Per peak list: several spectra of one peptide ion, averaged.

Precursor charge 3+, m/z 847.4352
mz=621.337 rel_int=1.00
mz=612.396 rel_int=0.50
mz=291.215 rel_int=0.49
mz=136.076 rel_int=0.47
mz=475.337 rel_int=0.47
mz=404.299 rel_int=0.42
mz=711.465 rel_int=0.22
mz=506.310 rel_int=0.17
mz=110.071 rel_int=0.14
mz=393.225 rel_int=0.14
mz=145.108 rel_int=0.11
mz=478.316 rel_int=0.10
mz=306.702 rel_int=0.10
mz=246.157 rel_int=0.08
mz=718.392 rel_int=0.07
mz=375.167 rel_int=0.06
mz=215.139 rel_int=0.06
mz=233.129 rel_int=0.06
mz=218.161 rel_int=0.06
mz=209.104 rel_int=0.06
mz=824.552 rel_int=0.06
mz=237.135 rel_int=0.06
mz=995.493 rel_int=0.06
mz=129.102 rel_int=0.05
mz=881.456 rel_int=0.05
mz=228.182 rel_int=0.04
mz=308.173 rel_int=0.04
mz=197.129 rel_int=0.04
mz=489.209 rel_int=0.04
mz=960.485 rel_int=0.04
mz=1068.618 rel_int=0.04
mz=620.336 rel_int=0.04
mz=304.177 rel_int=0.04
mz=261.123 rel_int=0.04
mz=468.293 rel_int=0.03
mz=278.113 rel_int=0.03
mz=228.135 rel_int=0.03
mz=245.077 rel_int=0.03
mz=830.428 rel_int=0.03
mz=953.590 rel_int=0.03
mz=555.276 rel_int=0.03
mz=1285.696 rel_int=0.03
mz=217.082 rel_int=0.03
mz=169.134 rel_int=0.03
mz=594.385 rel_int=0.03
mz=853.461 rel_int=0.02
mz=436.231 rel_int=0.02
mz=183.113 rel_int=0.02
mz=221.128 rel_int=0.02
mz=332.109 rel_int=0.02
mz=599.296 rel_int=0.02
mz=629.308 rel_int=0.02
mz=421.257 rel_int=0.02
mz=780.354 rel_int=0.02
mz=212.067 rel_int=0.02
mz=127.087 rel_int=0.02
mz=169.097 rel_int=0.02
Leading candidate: (+144.10)-TFIDPYNNFTDDEIVHALK(+144.10)
Probability correct: 0.99
Runners-up: none
Mods: an iTRAQ 4-plex tag on the N-terminus and an iTRAQ 4-plex tag on K19 | Elemental formula: C111[13C]6H174N26[15N]2O35 | Monoisotopic mass: 2539.2838 Da | Explained intensity: 90% | Bond coverage: 15 of 18 | Residues whose order the peaks leave open: N8-D11
Fragment ions:
110.071 immonium H
136.076 immonium Y
145.108 whole tag
209.104 int HA
217.082 int TD
218.161 a1
233.129 int PY-CO
237.135 int VH
245.077 int DE
246.157 b1
261.123 int PY
278.113 int YN
291.215 y1
306.702 y4(2+)
308.173 int VHA
332.109 int TDD
375.167 int PYN
393.225 b2
404.299 y2
421.257 int IVHA
468.293 y7-H2O(2+)
475.337 y3
478.316 a3
489.209 int PYNN
506.310 b3
594.385 y4-H2O
612.396 y4
621.337 b4
711.465 y5
718.392 b5
824.552 y6
830.428 y13(2+)
853.461 a6
881.456 b6
953.590 y7
960.485 y15(2+)
995.493 b7
1068.618 y8

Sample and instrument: The biological material was derived from Plasmodium falciparum. The fragments were produced by HCD.